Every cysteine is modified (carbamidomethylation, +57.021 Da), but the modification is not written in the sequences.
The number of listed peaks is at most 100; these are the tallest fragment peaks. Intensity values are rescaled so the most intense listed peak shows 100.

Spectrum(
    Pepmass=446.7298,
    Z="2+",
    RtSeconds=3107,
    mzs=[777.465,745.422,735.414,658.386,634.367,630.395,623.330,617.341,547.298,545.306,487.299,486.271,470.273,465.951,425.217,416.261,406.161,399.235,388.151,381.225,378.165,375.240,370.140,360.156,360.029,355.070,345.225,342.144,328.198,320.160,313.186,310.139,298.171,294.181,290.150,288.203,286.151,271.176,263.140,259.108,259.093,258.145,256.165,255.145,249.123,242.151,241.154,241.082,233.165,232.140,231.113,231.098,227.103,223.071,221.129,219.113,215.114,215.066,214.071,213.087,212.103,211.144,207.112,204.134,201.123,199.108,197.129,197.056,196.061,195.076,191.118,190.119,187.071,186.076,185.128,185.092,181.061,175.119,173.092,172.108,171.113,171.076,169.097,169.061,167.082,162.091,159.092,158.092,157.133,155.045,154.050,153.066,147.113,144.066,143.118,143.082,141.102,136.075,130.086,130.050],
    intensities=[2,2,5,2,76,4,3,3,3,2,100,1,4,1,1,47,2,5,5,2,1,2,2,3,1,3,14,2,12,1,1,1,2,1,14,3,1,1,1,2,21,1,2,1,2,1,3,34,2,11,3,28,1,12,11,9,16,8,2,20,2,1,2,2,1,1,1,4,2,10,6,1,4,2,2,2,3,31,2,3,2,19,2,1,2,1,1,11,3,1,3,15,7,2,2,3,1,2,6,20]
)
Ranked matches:
1. [+42.0106]-DTFAALGR - 0.99
Modifications: acetylation on the N-terminus | Elemental formula: C39H61N11O13 | Calculated monoisotopic mass: 891.4450 Da | Mass error: +0.0 ppm | Matched intensity: 71% | Neutral mass: 891.445 Da | Order not fixed by the main ion series: none
What each peak is:
mz,ion
487.299,y5
634.367,y6
416.261,y4
241.082,b2-H2O
175.119,y1
231.098,a2
259.093,b2
130.050,a1
215.114,y2-NH3
290.150,FAA internal
345.225,y3
328.198,y3-NH3
232.140,y2
158.092,y1-NH3
221.129,TF-CO internal
219.113,FA internal
191.118,FA-CO internal
388.151,b3-H2O
399.235,y4-NH3
735.414,y7
470.273,y5-NH3
157.133,AL-CO internal
231.113,TF-H2O internal
143.082,AA internal
617.341,y6-NH3
256.165,AAL internal
249.123,TF internal
185.128,AL internal
171.113,LG internal
406.161,b3
143.118,LG-CO internal
378.165,a3
242.151,ALG internal
320.160,TFA internal
313.186,AALG internal

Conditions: The analysed material came from Homo sapiens. Conditions of this sample: clinical group: histologically normal; time: fetal; material: heart; extract: SDS-PAGE gel protein fractionation; method: gel fractionation, LTQ Orbitrap Velos; fraction: 22. The enzyme used for digestion was trypsin. Fragmented by HCD.